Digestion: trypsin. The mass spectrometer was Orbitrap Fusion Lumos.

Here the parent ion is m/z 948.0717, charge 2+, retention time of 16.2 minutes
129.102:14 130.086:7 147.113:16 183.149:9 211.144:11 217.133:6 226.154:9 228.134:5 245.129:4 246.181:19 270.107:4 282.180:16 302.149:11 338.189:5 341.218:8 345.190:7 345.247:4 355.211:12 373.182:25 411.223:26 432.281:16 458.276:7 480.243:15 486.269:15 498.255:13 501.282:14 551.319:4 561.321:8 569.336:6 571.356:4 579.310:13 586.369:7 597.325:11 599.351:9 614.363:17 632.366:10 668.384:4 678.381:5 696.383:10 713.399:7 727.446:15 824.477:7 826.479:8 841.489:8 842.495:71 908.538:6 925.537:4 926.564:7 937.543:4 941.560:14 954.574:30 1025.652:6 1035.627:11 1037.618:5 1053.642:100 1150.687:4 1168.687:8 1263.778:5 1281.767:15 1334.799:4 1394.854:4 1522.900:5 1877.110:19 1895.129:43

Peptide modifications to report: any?
No, none.

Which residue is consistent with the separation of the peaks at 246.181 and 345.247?
The distance between the peaks is 99.066, which fits the residue mass of valine (V), 99.068.

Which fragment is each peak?
147.113 y1 +K, 246.181 y2 +V, 345.247 y3 +V, 432.281 y4 +S, 561.321 y5 +E, 632.366 y6 +A, 842.495 y8 +PL, 941.560 y9 +V, 1168.687 y11 +NL, 1281.767 y12 +L, 1394.854 y13 +I, 1522.900 y15 +GA, 226.154 b2 +KP, 501.282 b5 +FGA, 614.363 b6 +I, 727.446 b7 +L, 841.489 b8 +N, 954.574 b9 +L, 1053.642 b10 +V, 1150.687 b11 +P, 1263.778 b12 +L, 1334.799 b13 +A, 129.102 y1-H2O, 130.086 y1-NH3, 1037.618 y10-NH3, 826.479 y16-H2O 2+, 355.211 b3-H2O, 937.543 b9-NH3, 1035.627 b10-H2O, 586.369 a6, 1025.652 a10, 1895.129 p, 183.149 internal PL-CO, 211.144 internal PL, 217.133 internal PF-CO, 228.134 internal LN, 245.129 internal PF, 282.180 internal PLA, 302.149 internal PFG, 341.218 internal ILN, 373.182 internal PFGA, 411.223 internal PLAE, 486.269 internal PFGAI, 498.255 internal PLAES, 597.325 internal PLAESV, 599.351 internal PFGAIL

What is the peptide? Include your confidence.
- KPFGAILNLVPLAESVVK (confidence 0.99)

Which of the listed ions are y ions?
y1, y2, y3, y4, y5, y6, y8, y9, y11, y12, y13 and y15.